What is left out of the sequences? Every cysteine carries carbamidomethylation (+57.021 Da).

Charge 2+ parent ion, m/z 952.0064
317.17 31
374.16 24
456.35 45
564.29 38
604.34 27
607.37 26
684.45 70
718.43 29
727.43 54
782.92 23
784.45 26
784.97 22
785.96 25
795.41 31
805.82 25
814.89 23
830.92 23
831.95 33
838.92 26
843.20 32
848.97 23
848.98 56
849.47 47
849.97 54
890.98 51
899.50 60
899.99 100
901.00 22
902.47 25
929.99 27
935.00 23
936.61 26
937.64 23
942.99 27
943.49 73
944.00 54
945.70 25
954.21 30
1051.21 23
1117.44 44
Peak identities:
456.35  b4
684.45  b6
727.43  b13++
784.45  b14++
838.92  y15++
848.98  b15++
899.50  b16++
942.99  parent-H2O++
Peptide call: LIKTVETRDGQVINETS
Chance of being right: 99%
PTMs: none
Calculated mass: 1902.0058 Da
Mass error: -4.0 ppm
Share of listed intensity explained: 25%
Backbone bonds with an ion: 7 of 16
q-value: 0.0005
From protein: Vimentin (VIM, P08670)
Protein's organism: Homo sapiens
Observed mass: 1901.998 Da

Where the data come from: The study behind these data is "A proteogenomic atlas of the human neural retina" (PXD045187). The biological source of the sample is Homo sapiens. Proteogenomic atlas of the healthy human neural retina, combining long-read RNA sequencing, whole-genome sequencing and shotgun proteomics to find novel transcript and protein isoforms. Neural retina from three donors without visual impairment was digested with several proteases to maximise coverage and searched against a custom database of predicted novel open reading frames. Conditions of this sample: material: neural retina; clinical group: healthy (no visual impairment). Digestion: chymotrypsin. MS instrument: timsTOF Pro 2. MS2 resolution: low (0.5 m/z tolerance).